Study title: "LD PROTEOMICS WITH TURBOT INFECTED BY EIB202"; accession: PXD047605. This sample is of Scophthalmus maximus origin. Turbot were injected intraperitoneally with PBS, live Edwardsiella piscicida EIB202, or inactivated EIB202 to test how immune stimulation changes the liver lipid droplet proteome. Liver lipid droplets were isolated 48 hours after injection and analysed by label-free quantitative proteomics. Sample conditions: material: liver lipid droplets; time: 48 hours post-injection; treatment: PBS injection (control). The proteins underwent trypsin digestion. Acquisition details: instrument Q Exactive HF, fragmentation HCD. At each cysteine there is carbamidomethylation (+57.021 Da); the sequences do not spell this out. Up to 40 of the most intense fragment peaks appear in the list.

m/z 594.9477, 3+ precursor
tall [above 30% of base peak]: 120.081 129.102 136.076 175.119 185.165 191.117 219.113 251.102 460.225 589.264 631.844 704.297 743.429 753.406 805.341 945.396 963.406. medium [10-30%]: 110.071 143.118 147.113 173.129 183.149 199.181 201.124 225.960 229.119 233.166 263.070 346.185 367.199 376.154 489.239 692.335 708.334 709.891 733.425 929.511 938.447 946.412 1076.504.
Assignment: AFLDM(ox)LLGTTDENGNR
Estimated confidence: 0.99
Modifications: oxidation on M5
Calculated monoisotopic mass: 1781.8254 Da
Share of listed intensity explained: 49%
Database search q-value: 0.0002
Neutral mass: 1781.821 Da
What each peak is: imm. F (120.08) | a2 (191.12) | y6 (704.30) | y9 (963.41) | y9-18 (945.40) | y4 (460.23) | y5 (589.26) | b2 (219.11) | y7 (805.34) | y1 (175.12) | LDM(ox) internal (376.15) | LD-28 internal (201.12) | y3 (346.19) | LDM(ox)L internal (489.24) | LD internal (229.12) | y10 (1076.50) | DM(ox) internal (263.07)